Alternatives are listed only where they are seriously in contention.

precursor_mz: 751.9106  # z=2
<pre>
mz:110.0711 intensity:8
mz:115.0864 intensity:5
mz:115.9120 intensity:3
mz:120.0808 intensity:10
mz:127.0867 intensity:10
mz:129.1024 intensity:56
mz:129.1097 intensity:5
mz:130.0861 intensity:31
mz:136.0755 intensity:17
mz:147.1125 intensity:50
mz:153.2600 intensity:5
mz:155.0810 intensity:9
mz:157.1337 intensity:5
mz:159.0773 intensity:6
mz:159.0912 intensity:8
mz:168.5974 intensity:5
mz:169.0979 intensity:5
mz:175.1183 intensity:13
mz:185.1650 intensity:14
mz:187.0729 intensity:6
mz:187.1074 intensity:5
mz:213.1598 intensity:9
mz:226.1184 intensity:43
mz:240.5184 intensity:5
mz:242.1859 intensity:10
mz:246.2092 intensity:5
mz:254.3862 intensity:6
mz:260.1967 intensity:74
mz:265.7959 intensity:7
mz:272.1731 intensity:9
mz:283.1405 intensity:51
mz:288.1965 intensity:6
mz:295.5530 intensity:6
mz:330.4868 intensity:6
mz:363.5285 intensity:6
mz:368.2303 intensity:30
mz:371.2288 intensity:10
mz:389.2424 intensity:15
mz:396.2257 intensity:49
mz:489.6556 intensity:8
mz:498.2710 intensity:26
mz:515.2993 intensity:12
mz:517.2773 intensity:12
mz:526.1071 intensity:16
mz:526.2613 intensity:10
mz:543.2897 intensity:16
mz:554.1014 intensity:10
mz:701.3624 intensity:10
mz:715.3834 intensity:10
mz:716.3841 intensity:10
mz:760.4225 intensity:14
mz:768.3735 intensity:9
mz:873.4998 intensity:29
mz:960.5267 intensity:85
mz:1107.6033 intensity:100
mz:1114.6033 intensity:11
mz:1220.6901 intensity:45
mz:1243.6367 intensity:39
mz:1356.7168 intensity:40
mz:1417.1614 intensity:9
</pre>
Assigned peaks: 147.1125 -> y1 +K | 260.1967 -> y2 +L | 389.2424 -> y3 +E | 760.4225 -> y6 +NKE | 873.4998 -> y7 +L | 960.5267 -> y8 +S | 1107.6033 -> y9 +F | 1220.6901 -> y10 +L | 155.0810 -> b2 +GP | 283.1405 -> b3 +Q | 396.2257 -> b4 +L | 543.2897 -> b5 +F | 1114.6033 -> b10 | 1243.6367 -> b11 +E | 1356.7168 -> b12 +L | 129.1024 -> y1-H2O | 130.0861 -> y1-NH3 | 242.1859 -> y2-H2O | 371.2288 -> y3-H2O | 526.2613 -> b5-NH3 | 127.0867 -> a2 | 368.2303 -> a4 | 515.2993 -> a5 | 226.1184 -> internal PQ | 120.0808 -> imm. F
Peptide candidates:
- GPQLFSLNKEELK: probable, 90%
Calculated mass: 1501.8140 Da | Mass error: -4.9 ppm | Explained intensity: 74% | Cleavages seen: 9 of 12 | Source protein: Epidermal growth factor receptor kinase substrate 8-like protein 2 (EPS8L2, Q9H6S3) | Position in protein: 655-667 | Protein's organism: Homo sapiens | Measured neutral mass: 1501.807 Da | Order not fixed by the main ion series: G1-P2, N8-E10

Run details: Sample origin: Homo sapiens. Fragmentation | HCD.